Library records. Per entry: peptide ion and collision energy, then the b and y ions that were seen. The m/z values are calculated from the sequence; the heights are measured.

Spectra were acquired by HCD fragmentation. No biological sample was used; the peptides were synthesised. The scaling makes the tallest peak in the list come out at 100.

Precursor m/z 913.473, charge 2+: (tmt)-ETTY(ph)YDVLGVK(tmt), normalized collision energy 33
359.21 61% (b1);
376.28 100% (y1);
460.26 25% (b2);
475.34 21% (y2);
532.37 77% (y3);
561.31 16% (b3);
645.45 38% (y4);
744.52 50% (y5);
804.34 10% (b4);
859.55 13% (y6);
967.40 10% (b5);
1022.61 12% (y7);
1082.43 44% (b6);
1181.50 16% (b7);
1265.64 4% (y8);
1294.58 15% (b8);
1351.60 8% (b9);
1366.69 5% (y9);
1450.67 11% (b10);
1467.73 9% (y10)

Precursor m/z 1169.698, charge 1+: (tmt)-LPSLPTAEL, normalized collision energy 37
261.14 2% (y2);
332.18 3% (y3);
343.25 100% (b1);
433.23 1% (y4);
440.31 10% (b2);
527.34 60% (b3);
530.28 20% (y5);
640.42 23% (b4);
643.37 2% (y6);
827.45 2% (y8);
838.52 3% (b6);
909.56 2% (b7);
1038.60 1% (b8)

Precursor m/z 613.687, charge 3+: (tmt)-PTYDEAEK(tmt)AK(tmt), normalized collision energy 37
376.28 55% (y1);
402.79 41% (y3^2);
428.27 12% (b2);
447.31 29% (y2);
467.31 11% (y4^2);
502.83 49% (y5^2);
567.35 100% (y6^2);
591.33 10% (b3);
624.86 19% (y7^2);
696.87 15% (b8^2);
706.36 68% (b4);
732.39 11% (b9^2);
756.92 17% (y9^2);
804.57 5% (y3);
835.40 18% (b5);
906.44 8% (b6);
933.61 5% (y4);
1004.65 3% (y5);
1035.48 11% (b7)

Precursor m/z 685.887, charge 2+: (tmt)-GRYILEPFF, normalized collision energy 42
166.09 23% (y1);
313.15 47% (y2);
360.22 40% (b4^2);
410.21 22% (y3);
416.77 40% (b5^2);
443.29 20% (b2);
481.29 100% (b6^2);
529.81 81% (b7^2);
603.35 9% (b8^2);
606.36 16% (b3);
719.44 33% (b4);
832.52 22% (b5);
961.57 47% (b6)

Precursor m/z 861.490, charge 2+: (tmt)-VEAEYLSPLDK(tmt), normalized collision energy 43
329.24 54% (b1);
376.28 100% (y1);
458.28 76% (b2);
491.30 22% (y2);
529.32 39% (b3);
604.39 4% (y3);
658.36 88% (b4);
701.44 40% (y4);
788.47 17% (y5);
821.42 42% (b5);
901.56 5% (y6);
934.51 15% (b6);
1021.54 7% (b7);
1064.62 3% (y7);
1346.70 1% (b10)

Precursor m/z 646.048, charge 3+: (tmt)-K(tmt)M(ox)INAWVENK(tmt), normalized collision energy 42
294.22 21% (b1^2);
367.74 11% (b2^2);
376.28 45% (y1);
424.28 4% (b3^2);
481.30 36% (b4^2);
490.32 70% (y2);
516.82 26% (b5^2);
587.43 18% (b1);
609.86 8% (b6^2);
619.36 100% (y3);
659.39 3% (b7^2);
718.43 59% (y4);
723.91 1% (b8^2);
904.51 17% (y5);
961.59 1% (b4);
975.55 8% (y6);
1032.63 1% (b5);
1089.59 7% (y7);
1202.67 1% (y8);
1560.86 1% (b9)

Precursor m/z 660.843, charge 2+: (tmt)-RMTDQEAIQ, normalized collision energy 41
147.08 72% (y1);
260.16 11% (y2);
367.20 100% (b4^2);
386.27 8% (b1);
431.23 24% (b5^2);
495.75 98% (b6^2);
531.27 30% (b7^2);
618.36 4% (b3);
733.39 66% (b4);
861.45 15% (b5);
990.49 63% (b6);
1061.52 23% (b7)

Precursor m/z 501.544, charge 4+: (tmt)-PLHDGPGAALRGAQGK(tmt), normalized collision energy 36
289.19 34% (b3^2);
327.22 3% (b1);
346.70 62% (b4^2);
375.21 33% (b5^2);
376.28 29% (y1);
418.92 14% (y11^3);
423.26 2% (y6^2);
423.74 5% (b6^2);
433.30 23% (y2);
440.31 97% (b2);
452.25 10% (b7^2);
476.27 3% (y13^3);
479.80 8% (y7^2);
487.77 6% (b8^2);
515.32 23% (y8^2);
521.96 7% (y14^3);
523.29 5% (b9^2);
550.84 30% (y9^2);
561.36 8% (y3);
577.37 12% (b3);
579.35 83% (y10^2);
627.88 69% (y11^2);
656.39 100% (y12^2);
657.88 3% (b11^2);
689.41 14% (y5);
692.39 15% (b4);
713.90 41% (y13^2);
749.41 15% (b5);
782.43 6% (y14^2);
1158.65 2% (b10)

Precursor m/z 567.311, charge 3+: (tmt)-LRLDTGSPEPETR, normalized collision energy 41
175.12 45% (y1);
250.18 21% (b2^2);
251.63 6% (y4^2);
276.17 100% (y2);
306.72 2% (b3^2);
343.25 10% (b1);
364.24 77% (b4^2);
364.68 4% (y6^2);
405.21 5% (y3);
414.76 3% (b5^2);
443.27 8% (b6^2);
486.79 32% (b7^2);
499.36 5% (b2);
502.26 96% (y4);
535.31 8% (b8^2);
599.84 35% (b9^2);
612.44 2% (b3);
631.30 9% (y5);
648.36 3% (b10^2);
712.88 5% (b11^2);
727.47 8% (b4);
728.36 31% (y6);
815.39 5% (y7);
828.51 2% (b5);
872.41 10% (y8);
885.54 5% (b6);
972.57 9% (b7);
1088.49 3% (y10);
1198.66 5% (b9);
1201.57 3% (y11)

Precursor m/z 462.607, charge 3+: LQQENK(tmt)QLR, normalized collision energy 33
175.12 4% (y1);
242.15 9% (b2);
288.20 2% (y2);
370.21 1% (b3);
387.26 3% (y4^2);
416.26 3% (y3);
444.28 9% (y5^2);
508.81 19% (y6^2);
572.84 100% (y7^2);
636.86 24% (y8^2)

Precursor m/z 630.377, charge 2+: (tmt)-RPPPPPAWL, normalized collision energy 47
132.10 2% (y1);
318.18 4% (y2);
339.22 100% (b4^2);
386.27 19% (b1);
387.74 100% (b5^2);
389.22 2% (y3);
436.27 22% (b6^2);
471.79 5% (b7^2);
483.32 2% (b2);
486.27 3% (y4);
583.32 10% (y5);
677.43 1% (b4);
680.38 4% (y6);
777.43 2% (y7);
874.48 2% (y8);
942.57 4% (b7)